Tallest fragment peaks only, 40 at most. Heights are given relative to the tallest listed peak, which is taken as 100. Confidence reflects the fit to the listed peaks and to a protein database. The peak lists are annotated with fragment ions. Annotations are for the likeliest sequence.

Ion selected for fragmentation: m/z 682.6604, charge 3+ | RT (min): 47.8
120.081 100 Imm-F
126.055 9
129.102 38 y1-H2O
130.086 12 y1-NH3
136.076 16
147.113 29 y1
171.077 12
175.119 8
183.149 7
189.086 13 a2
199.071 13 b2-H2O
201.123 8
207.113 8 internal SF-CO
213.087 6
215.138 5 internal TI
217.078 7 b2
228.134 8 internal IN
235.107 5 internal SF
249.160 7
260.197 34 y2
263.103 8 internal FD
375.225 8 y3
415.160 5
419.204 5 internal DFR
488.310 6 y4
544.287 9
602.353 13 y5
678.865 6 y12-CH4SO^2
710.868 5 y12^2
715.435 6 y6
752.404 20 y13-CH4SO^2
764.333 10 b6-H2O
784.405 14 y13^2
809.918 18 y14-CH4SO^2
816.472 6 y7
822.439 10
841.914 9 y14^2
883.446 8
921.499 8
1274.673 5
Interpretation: ESFDFRPGM(ox)M(ox)TINLDLK
Chance of being right: 99%
Lower-ranked matches: n/a
Modified residues: oxidation on M9 and oxidation on M10
Formula: C89H140N22O29S2
Precursor error: -0.2 ppm
Bond coverage: 11 of 16
Measured neutral mass: 2044.959 Da

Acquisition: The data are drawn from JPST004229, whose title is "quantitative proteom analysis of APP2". The sample comes from Arabidopsis thaliana. The study examines how Rubisco large subunit (RbcL) in Arabidopsis is processed at its N-terminus by chloroplast aminopeptidases (MetAP1C, AMPP2) and the acetyltransferase GNAT7. It asks how disrupting this pathway affects Rubisco assembly, stimulation and stability. This dataset is a quantitative proteome analysis related to AMPP2. Peptides were produced with trypsin as the protease. Note that the data were acquired on Orbitrap Exploris 480 with HCD fragmentation.